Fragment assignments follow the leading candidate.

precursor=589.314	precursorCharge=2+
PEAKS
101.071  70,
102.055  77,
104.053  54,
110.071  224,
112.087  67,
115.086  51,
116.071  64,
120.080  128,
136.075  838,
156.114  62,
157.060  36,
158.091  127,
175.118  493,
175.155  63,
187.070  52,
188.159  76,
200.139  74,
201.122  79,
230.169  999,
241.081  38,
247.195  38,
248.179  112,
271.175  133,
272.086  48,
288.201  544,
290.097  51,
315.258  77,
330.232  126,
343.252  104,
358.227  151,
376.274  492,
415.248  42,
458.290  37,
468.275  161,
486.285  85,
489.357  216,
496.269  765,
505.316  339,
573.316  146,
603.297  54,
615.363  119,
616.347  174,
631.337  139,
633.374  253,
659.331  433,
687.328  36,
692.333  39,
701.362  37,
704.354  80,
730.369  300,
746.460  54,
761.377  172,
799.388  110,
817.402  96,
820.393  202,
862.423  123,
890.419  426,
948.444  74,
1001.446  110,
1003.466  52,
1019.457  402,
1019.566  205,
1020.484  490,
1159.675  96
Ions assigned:
- immonium Q, 101.071
- immonium E, 102.055
- immonium M, 104.053
- immonium R-NH3, 112.087
- y1-NH3, 158.091
- y1, 175.118
- cleaved tag, 230.169
- y2-NH3, 271.175
- y2, 288.201
- a1, 330.232
- b1, 358.227
- b2, 415.248
- a3, 458.290
- b3-H2O, 468.275
- b3, 486.285
- b4, 573.316
- b5-NH3, 687.328
- y6, 692.333
- b5, 704.354
- b6, 761.377
- y8, 820.393
- a7, 862.423
- b7, 890.419
Suggested sequence: [TMT6plex]-QGASMGELR, probability 99%
PTMs: a TMT 6/10/11-plex tag on the N-terminus
Molecular formula: C45[13C]4H85N14[15N]O16S
Bonds covered: 8 of 8
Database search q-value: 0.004
From protein: Trypsin-containing gene product B (trypsinB, A0A1T4JH32)
Residues: 5-13
Species: Nematostella vectensis
Precursor neutral mass: 1176.613 Da
Cleavage: one end was not made by the enzyme

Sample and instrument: The sample analysed here came from Nematostella vectensis. Enzyme used for proteolysis: trypsin. Measured on Q Exactive.